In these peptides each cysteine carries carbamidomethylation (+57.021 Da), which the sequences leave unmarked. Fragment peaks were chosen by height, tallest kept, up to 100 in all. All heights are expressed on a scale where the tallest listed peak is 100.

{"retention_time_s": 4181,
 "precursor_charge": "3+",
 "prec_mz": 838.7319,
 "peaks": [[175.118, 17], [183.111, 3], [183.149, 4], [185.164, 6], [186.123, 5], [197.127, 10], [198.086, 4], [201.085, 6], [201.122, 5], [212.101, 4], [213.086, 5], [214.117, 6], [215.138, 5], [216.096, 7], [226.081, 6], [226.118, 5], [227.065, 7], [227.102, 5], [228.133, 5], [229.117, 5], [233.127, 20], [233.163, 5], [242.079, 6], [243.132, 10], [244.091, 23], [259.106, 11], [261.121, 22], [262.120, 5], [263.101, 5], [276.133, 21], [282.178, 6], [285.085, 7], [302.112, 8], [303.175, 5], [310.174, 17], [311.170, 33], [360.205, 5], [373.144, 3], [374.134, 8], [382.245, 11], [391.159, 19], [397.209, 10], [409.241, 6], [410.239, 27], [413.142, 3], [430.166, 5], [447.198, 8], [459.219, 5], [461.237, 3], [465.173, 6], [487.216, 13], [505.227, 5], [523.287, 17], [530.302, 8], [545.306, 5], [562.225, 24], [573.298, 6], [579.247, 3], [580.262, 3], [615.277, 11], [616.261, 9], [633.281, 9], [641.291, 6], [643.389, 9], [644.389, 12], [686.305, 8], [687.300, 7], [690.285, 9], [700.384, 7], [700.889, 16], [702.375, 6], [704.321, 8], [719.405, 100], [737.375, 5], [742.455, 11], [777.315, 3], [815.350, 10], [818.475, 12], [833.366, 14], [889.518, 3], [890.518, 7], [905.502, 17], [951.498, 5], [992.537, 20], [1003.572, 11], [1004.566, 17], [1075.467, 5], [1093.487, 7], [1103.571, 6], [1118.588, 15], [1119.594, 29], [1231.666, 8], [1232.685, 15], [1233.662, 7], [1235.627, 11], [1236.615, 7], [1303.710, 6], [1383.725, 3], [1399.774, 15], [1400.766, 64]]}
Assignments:
- 216.096: a2
- 226.081: b2-H2O
- 227.065: b2-NH3
- 244.091: b2
- 310.174: y2
- 311.170: PVN internal
- 360.205: y6++
- 373.144: b3-H2O
- 374.134: b3-NH3
- 391.159: b3
- 409.241: y3
- 410.239: VPVN internal
- 447.198: PYW internal
- 461.237: FLEA internal
- 465.173: YWD internal
- 487.216: b4-NH3
- 505.227: DFLE internal
- 523.287: y4
- 562.225: PYWD internal
- 573.298: PVNVY internal
- 615.277: b5-H2O
- 616.261: b5-NH3
- 633.281: b5
- 686.305: b6-H2O
- 687.300: b6-NH3
- 690.285: PYWDQ internal
- 702.375: y6-NH3
- 704.321: b6
- 719.405: y6
- 777.315: PYWDQS internal
- 815.350: b7-H2O
- 818.475: y7
- 833.366: b7
- 905.502: y8
- 992.537: y9
- 1075.467: b9-H2O
- 1093.487: b9
- 1103.571: y10-NH3
- 1235.627: y11
Peptide matches: {"QDFLEAEPYWDQSSVPVNVYK": "99%"}
Precursor error: -0.5 ppm
Bonds covered: 14 of 20
Species: Phaeodactylum tricornutum
Precursor neutral mass: 2513.174 Da
Order not shown by the fragments: Q1-D2, L4-E5, P8-Y9, D11-Q12, P16-V17, Y20-K21
Likely co-fragmented peptide: FQPAIDNFVLNLQR, 2+, precursor 837.95. Ions: y1 175.118, b2 276.133, y2 303.175, y4 530.302, y5 643.389, y6 742.455, y7 889.518, y9 1118.588, y10 1231.666

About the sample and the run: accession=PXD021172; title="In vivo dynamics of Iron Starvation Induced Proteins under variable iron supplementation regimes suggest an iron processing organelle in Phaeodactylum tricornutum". Source organism: Phaeodactylum tricornutum. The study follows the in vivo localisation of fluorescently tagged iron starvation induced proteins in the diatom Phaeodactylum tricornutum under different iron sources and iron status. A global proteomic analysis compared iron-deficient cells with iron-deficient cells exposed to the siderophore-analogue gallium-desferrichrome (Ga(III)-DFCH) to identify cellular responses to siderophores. Sample conditions: material: cells. Protein cleavage by trypsin. MS/MS acquired on Q Exactive Plus.